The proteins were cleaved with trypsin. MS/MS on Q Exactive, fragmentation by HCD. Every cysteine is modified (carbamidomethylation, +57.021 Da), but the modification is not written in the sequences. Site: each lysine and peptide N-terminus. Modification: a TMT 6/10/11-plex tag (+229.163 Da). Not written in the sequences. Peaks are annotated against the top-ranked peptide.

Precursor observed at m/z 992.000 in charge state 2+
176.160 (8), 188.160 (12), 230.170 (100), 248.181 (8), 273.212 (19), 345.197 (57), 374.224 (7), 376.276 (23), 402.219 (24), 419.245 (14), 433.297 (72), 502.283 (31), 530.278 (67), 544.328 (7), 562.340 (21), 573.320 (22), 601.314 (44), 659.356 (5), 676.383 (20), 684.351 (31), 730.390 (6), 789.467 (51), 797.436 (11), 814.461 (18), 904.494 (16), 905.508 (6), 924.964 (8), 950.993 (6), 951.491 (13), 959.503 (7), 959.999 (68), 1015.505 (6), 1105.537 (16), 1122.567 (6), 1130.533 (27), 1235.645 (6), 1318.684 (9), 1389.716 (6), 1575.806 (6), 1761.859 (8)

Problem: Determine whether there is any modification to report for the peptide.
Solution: Yes, the following: oxidation on M5 and dioxidation on W7.

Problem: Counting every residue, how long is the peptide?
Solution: A total of 13 residues.

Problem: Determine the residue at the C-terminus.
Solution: Lysine [K].

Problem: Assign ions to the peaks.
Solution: 230.17 -> cleaved tag, 345.20 -> b1, 374.22 -> a2, 376.28 -> y1, 402.22 -> b2, 433.30 -> y2, 502.28 -> a3, 530.28 -> b3, 544.33 -> y3-H2O, 562.34 -> y3, 573.32 -> a4, 601.31 -> b4, 659.36 -> y4-NH3, 676.38 -> y4, 684.35 -> b5-CH4SO, 789.47 -> y5, 797.44 -> b6-CH4SO, 904.49 -> y6, 960.00 -> prec-CH4SO^2, 1015.51 -> b7-CH4SO, 1105.54 -> y7-NH3, 1122.57 -> y7, 1130.53 -> b8-CH4SO, 1235.65 -> y8, 1318.68 -> y9-CH4SO, 1389.72 -> y10-CH4SO

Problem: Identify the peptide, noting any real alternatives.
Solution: DGQAM(ox)LW(diox)DLNEGK
Estimated confidence: 0.90

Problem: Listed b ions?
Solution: b1, b2, b3 and b4.